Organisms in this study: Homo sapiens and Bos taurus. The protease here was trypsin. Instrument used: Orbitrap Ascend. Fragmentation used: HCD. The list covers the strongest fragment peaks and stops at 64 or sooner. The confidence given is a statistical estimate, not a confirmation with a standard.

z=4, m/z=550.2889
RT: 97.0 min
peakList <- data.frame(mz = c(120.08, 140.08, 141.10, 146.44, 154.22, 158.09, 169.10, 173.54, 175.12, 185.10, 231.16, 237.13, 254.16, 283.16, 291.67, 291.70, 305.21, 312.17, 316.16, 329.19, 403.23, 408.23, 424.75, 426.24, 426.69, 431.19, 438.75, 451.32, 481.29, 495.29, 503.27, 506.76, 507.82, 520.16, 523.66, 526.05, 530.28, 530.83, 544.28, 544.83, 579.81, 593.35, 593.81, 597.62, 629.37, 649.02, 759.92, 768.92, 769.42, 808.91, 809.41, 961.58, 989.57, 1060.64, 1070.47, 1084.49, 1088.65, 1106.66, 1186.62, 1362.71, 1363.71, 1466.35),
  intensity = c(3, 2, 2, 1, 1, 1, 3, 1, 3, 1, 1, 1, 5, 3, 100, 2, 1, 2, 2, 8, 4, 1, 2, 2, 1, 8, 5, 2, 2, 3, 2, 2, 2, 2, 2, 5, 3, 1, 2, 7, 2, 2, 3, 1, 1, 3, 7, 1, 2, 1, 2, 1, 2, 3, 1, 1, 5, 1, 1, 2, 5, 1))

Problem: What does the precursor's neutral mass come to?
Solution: 2197.126 Da = 4 × (m/z − 1.00728).

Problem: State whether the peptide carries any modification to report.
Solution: Yes. To be listed: a TMTpro tag on the N-terminus and phosphorylation on S4.

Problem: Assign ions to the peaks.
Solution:
175.12	y1 +R
329.19	y3 +PG
291.67	y5++ +PR
506.76	y9++
231.16	b1++ +(+304.21)-R
544.28	b6++
1186.62	b7 +V
593.81	b7++
808.91	b11++
158.09	y1-NH3
312.17	y3-NH3
283.16	y5-NH3++
403.23	b4-H3PO4++
438.75	b5-H3PO4++
989.57	b6-H3PO4
495.29	b6-H3PO4++
1088.65	b7-H3PO4
544.83	b7-H3PO4++
593.35	b8-H3PO4++
759.92	b11-H3PO4++
141.10	PA-CO internal
169.10	PA internal
254.16	PR internal
316.16	PAF internal
408.23	PRPG internal
431.19	PAFD internal
120.08	F immonium
305.21	whole tag
809.41	b11++ isotope

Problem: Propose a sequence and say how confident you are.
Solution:
  (+304.21)-RQFS(+79.97)ALVPAFDPRPGR [very strong]

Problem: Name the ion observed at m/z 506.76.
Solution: m/z 506.76 = y9++; the last 9 residues (PAFDPRPGR), charge 2+.

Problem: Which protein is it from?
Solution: E3 ubiquitin-protein ligase HECTD1 (HECTD1, Q9ULT8, Homo sapiens), residues 1769 to 1784 (other genes whose proteins hold it: 1).